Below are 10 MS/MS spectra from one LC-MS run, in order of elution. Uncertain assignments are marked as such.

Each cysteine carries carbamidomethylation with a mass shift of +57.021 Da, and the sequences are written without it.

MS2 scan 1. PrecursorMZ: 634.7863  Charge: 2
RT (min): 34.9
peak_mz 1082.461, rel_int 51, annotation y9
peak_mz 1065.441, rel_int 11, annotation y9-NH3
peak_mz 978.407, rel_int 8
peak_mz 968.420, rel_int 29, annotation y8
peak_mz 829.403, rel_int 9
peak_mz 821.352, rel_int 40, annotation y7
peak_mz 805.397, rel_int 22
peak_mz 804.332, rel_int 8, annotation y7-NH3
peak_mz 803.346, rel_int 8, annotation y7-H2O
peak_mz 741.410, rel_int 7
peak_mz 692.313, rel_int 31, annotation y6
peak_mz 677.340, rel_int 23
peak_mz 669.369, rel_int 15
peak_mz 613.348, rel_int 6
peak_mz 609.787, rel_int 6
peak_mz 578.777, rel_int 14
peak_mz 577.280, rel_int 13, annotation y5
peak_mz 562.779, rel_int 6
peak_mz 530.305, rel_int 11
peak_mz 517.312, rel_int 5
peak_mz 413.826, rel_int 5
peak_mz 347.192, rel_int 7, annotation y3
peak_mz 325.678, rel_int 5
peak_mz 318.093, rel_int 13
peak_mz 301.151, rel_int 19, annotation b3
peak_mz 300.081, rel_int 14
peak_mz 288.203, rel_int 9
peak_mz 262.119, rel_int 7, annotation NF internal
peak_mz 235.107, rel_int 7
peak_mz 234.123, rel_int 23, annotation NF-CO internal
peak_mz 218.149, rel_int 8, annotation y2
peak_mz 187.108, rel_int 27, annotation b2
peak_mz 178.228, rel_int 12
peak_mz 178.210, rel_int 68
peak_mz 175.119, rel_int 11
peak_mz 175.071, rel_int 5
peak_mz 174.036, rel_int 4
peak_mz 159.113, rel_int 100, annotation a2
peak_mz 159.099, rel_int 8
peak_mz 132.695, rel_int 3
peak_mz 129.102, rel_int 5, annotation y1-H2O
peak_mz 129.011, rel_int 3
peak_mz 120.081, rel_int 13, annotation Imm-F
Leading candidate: SVNFEDTEEAK
Confidence: 99%
Alternatives: none in contention

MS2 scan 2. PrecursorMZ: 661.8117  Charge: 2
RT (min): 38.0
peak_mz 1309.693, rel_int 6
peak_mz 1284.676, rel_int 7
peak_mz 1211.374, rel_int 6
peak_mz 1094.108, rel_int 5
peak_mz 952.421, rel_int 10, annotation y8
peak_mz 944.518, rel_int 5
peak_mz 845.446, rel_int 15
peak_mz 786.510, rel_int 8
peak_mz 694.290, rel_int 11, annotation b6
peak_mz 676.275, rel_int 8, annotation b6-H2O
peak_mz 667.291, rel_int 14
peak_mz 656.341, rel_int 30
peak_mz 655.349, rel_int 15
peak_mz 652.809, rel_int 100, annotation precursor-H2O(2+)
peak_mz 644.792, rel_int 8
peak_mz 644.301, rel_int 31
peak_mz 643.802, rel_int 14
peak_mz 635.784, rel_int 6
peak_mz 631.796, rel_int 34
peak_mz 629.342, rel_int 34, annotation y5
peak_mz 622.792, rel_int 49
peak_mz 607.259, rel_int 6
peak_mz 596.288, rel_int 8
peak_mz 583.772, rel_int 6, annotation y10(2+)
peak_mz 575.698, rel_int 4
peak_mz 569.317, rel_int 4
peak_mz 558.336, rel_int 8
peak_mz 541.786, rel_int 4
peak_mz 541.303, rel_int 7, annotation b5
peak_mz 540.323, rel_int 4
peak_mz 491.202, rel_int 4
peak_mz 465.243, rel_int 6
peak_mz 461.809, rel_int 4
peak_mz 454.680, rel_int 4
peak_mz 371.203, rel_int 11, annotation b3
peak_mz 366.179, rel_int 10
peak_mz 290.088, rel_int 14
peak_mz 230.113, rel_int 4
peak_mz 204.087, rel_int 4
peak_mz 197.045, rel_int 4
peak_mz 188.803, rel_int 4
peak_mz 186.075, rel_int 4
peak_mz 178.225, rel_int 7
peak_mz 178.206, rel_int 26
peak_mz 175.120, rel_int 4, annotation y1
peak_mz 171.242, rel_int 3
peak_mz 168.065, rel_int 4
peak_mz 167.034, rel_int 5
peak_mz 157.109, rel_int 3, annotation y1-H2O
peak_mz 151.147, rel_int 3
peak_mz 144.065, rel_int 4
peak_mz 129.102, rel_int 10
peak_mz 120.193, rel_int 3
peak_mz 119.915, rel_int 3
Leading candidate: RVDAVDPPYPR and a calcium ion in place of two protons (+37.947 Da), position not fixed by the fragments
Confidence: 90%
Alternatives: none in contention

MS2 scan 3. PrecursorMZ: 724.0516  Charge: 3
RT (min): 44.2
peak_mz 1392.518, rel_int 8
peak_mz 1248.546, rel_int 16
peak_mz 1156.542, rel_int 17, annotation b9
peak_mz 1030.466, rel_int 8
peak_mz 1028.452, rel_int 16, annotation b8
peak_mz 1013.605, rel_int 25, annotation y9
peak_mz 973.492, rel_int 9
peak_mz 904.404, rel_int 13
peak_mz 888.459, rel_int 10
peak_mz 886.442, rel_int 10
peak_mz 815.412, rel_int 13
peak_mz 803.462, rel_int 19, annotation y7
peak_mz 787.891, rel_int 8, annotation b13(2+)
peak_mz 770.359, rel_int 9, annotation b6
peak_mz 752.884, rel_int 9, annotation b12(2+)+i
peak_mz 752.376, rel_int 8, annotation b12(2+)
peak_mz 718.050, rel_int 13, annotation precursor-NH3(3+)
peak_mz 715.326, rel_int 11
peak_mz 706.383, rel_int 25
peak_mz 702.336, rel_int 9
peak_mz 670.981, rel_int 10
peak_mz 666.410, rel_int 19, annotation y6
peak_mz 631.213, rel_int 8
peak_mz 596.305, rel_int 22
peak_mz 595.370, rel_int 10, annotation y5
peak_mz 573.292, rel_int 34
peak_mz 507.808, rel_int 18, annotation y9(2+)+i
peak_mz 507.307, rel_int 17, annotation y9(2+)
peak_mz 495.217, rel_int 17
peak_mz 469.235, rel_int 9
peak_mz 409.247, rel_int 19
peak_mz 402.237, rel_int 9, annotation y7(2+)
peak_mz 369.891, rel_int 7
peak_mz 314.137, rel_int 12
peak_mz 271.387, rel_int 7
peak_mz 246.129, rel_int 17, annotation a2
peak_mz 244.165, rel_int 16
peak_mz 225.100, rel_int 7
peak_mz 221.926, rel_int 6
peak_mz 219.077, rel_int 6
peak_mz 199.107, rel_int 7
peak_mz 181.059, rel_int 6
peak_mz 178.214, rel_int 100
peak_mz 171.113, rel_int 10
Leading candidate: CLPRQDEEKPLHALLHGR as its M+1 isotope
Confidence: 90%
Alternatives: none in contention

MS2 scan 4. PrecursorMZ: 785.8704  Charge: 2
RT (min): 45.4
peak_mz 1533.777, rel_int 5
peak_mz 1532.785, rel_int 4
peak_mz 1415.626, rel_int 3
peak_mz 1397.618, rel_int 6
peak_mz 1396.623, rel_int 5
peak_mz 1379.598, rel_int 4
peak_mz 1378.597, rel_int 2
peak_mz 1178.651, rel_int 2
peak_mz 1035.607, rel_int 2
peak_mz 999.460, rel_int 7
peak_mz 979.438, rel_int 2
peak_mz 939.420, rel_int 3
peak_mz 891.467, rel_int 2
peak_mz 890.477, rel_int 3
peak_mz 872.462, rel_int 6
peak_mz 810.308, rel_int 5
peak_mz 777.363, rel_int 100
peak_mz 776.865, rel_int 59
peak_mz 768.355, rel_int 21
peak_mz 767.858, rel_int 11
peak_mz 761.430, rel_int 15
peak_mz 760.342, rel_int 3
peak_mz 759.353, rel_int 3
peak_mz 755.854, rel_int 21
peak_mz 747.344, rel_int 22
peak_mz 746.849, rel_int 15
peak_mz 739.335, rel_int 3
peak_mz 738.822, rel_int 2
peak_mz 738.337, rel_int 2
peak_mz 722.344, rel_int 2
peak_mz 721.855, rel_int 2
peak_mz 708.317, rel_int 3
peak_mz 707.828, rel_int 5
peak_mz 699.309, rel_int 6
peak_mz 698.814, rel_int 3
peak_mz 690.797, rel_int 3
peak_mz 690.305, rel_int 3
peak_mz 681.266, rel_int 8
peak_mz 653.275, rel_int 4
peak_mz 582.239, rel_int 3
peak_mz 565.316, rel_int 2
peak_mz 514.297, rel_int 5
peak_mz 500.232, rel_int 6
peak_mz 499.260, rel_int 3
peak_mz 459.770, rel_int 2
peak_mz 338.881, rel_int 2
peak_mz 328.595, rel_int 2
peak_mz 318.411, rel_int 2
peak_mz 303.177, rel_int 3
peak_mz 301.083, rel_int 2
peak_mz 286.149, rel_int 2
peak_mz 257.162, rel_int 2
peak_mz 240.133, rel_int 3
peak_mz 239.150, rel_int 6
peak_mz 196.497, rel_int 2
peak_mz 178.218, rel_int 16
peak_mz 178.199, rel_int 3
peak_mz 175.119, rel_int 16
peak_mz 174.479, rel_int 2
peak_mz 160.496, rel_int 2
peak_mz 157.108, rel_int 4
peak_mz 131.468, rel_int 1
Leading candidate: no confident match

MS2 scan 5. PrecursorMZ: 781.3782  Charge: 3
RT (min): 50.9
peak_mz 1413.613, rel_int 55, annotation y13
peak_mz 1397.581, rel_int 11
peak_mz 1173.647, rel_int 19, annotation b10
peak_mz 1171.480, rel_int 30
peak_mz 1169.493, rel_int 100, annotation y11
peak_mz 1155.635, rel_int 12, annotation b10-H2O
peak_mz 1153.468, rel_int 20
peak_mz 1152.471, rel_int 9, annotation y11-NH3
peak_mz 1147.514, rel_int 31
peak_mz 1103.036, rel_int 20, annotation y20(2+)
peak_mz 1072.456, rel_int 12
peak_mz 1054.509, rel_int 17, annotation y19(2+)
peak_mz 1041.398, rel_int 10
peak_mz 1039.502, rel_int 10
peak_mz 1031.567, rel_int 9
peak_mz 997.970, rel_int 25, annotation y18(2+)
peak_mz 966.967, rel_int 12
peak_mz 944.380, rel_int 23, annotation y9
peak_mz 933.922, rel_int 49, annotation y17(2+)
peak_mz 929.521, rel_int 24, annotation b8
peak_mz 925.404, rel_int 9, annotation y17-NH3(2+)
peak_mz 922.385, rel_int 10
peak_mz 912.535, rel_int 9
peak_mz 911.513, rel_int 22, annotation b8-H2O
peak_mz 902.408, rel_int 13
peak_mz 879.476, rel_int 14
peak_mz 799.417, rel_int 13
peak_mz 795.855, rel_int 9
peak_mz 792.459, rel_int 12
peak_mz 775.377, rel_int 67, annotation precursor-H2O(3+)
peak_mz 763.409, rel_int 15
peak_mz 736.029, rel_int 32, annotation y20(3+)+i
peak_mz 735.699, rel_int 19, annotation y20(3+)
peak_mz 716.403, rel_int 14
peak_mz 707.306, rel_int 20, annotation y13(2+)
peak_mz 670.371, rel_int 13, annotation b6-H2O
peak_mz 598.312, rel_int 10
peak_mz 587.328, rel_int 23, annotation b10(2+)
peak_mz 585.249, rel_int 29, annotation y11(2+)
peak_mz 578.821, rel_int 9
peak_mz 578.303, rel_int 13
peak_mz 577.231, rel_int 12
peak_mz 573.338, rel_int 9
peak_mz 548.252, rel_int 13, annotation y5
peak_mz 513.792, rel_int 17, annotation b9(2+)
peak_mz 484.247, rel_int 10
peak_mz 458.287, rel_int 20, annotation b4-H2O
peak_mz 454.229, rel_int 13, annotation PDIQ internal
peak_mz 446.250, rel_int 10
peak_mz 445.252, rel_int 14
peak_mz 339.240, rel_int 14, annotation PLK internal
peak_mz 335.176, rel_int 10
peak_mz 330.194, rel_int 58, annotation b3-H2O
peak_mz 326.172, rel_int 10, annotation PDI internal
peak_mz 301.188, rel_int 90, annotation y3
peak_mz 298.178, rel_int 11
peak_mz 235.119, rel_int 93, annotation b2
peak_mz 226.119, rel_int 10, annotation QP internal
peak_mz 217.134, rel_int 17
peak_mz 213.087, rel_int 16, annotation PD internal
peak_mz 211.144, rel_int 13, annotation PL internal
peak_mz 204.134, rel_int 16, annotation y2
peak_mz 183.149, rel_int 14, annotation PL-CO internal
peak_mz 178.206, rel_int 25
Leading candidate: HPLKPDIQPFPQSASESCPGK, carrying a sodium ion in place of a proton (+21.982 Da) at an undetermined site
Confidence: 90%
Alternatives: none in contention

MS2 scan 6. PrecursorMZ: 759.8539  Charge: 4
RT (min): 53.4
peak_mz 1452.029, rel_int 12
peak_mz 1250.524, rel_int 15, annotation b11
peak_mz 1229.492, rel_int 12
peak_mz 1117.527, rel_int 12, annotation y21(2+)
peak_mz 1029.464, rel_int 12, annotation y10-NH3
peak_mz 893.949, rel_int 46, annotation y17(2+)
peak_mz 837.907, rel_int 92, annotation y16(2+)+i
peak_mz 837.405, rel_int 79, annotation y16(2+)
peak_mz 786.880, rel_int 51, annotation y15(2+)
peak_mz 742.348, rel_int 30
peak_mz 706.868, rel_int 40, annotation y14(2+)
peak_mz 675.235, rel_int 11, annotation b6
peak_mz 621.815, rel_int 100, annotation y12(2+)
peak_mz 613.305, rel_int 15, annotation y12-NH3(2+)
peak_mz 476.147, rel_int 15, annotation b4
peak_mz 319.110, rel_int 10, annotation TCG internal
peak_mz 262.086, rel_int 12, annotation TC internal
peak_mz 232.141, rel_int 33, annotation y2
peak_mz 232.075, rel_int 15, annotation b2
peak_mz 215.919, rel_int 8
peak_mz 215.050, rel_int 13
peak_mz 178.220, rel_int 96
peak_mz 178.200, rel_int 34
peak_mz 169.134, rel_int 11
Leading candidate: ACEDAQKTCSVITCGIPVTNGTP[+15.9949]GRDGR
Confidence: 40%
Alternatives: none in contention

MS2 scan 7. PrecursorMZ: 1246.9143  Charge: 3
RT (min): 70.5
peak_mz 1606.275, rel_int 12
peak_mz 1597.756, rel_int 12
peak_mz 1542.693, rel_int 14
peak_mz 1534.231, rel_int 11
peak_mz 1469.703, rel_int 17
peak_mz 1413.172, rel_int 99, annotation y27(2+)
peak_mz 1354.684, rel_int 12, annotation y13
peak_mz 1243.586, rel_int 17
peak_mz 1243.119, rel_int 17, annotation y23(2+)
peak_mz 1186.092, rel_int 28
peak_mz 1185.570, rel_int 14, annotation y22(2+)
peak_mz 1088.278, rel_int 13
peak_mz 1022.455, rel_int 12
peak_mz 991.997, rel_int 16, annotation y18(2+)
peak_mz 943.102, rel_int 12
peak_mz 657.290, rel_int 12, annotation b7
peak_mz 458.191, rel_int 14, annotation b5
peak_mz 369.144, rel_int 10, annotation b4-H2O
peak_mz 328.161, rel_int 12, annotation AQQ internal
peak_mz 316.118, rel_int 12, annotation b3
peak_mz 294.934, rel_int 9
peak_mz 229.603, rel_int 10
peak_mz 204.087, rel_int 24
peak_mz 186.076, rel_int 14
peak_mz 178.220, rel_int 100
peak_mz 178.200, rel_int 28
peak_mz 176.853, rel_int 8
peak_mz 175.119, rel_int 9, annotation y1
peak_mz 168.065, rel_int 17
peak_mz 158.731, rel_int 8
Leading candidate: ADEAAAQQQPGADDQGMAHSFTRPENAALPLSESAR as its M+1 isotope
Confidence: 90%
Alternatives: none in contention

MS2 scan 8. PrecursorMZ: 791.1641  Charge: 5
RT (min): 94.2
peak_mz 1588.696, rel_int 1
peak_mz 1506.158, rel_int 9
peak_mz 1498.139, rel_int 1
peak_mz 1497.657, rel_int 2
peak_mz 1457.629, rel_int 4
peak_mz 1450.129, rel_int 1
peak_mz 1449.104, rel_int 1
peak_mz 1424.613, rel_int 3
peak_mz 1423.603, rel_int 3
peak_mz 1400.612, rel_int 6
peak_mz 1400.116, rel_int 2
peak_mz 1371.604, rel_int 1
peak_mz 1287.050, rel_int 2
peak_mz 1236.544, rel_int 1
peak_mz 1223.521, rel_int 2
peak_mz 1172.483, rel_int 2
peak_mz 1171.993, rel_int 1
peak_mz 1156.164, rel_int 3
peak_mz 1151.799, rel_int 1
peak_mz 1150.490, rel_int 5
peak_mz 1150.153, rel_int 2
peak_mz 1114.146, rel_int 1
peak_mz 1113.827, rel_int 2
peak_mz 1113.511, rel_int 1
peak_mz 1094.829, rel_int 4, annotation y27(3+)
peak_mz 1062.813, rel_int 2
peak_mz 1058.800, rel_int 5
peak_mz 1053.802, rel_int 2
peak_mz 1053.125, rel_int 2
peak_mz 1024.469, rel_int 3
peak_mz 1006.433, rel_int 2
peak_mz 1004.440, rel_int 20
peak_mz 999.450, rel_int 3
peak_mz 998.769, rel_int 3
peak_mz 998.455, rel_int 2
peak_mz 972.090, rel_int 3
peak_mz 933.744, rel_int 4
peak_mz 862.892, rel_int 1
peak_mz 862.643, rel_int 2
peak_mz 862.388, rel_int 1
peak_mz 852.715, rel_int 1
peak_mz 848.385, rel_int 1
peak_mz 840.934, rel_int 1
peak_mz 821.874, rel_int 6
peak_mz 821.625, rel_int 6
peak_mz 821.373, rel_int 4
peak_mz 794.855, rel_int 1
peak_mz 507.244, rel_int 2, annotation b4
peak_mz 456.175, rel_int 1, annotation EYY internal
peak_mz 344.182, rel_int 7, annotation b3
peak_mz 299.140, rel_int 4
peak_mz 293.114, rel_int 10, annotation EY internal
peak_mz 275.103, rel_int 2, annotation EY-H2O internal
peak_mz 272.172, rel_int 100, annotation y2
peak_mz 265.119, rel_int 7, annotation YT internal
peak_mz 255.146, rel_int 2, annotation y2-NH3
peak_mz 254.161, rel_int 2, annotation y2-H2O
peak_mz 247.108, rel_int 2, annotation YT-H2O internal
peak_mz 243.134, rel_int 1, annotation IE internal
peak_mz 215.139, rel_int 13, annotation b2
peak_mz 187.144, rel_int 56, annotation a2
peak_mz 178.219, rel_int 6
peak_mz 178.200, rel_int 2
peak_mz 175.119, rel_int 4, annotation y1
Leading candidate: TIEYYPN[+0.9840]GGLTKNYCRNPDAEIRPWCYTMDPR
Confidence: 50%
Alternatives: none in contention

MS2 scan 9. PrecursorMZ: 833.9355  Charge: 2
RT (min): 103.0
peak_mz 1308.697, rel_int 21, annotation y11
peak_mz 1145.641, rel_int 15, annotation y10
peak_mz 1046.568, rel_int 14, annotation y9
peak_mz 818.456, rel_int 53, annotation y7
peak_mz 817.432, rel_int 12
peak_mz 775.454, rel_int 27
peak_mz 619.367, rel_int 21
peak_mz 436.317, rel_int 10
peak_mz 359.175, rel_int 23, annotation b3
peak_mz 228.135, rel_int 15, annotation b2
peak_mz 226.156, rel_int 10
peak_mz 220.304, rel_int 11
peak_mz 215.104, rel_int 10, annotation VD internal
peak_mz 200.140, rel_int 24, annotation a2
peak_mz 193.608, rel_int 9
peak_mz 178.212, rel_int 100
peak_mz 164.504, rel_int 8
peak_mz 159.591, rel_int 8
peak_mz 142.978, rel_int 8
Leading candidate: NLMYVDIPIVD[-18.0106]HQK
Confidence: 35%
Alternatives: none in contention

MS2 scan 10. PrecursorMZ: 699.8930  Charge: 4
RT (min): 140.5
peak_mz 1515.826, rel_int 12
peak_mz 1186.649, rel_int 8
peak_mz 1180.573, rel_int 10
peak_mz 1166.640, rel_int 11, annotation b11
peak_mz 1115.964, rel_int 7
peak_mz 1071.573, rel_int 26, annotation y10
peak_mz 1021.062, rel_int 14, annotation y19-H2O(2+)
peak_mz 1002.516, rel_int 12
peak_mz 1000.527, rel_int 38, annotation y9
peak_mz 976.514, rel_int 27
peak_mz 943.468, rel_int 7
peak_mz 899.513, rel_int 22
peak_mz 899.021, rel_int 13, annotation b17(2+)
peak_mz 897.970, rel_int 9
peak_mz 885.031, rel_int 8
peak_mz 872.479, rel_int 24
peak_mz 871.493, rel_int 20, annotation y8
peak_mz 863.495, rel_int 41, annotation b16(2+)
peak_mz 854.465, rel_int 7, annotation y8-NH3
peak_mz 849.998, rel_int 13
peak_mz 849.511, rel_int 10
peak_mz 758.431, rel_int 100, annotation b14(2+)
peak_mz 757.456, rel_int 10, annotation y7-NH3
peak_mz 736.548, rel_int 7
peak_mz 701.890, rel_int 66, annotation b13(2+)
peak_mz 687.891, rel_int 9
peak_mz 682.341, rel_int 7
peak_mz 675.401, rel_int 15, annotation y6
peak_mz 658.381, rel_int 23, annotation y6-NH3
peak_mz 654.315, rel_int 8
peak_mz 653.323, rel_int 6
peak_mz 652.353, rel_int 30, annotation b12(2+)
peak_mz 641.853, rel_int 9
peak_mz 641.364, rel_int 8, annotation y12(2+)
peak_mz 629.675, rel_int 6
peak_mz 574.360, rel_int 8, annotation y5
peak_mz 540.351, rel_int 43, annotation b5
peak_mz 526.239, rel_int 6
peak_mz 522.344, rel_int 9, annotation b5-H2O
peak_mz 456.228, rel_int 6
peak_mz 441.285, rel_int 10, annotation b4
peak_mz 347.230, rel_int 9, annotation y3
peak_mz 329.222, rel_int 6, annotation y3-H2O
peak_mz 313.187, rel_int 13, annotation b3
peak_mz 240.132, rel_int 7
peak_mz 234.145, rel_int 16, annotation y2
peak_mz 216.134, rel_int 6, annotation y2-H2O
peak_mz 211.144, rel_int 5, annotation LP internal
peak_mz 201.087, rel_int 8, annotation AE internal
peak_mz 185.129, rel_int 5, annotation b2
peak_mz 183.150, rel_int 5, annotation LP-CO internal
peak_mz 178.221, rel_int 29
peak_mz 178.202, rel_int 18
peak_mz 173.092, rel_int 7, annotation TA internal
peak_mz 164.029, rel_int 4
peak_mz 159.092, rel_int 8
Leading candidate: LAQKVPTADLEHVLPLAED[-18.0106]VTNILSK
Confidence: 80%
Alternatives: none in contention

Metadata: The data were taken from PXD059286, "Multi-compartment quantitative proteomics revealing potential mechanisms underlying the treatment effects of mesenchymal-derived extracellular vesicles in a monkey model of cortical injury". The sample was sourced from Macaca mulatta. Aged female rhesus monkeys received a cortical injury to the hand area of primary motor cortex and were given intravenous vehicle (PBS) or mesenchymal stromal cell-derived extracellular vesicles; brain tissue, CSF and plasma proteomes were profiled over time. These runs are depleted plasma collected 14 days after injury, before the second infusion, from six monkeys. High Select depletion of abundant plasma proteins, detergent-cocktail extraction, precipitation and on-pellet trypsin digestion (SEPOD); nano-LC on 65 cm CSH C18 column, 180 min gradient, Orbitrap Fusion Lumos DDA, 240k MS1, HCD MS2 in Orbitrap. Experimental condition: material: depleted plasma; health: cortical injury of primary motor cortex; time: 14 days after injury (before second infusion). The protease used was trypsin. Instrument: Orbitrap Fusion Lumos, HCD.